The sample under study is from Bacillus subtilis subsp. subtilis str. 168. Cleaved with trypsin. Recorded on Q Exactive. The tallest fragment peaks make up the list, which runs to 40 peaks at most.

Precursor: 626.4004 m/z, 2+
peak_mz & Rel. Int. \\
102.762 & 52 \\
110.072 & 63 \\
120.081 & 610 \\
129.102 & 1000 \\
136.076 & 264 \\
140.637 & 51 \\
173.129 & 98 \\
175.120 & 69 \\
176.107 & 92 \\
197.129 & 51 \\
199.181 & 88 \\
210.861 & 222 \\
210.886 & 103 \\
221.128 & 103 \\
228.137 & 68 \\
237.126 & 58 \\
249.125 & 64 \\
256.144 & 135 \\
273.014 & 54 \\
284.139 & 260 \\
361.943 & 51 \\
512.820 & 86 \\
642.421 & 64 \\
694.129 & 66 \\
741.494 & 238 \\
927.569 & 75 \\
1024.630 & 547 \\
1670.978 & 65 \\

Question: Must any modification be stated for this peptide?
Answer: Modifications to report: none.

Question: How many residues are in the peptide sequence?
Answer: Peptide length = 10 residues.

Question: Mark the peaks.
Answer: 175.120 y(1) +R, 642.421 y(5), 741.494 y(6) +V, 927.569 y(7) +W, 1024.630 y(8) +P, 512.820 y(8)^2+

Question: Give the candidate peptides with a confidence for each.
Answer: VKPWVIQLLR (98%)

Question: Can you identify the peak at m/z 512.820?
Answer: You are looking at y(8)^2+ at m/z 512.820, which corresponds to the last 8 residues (PWVIQLLR), charge 2+.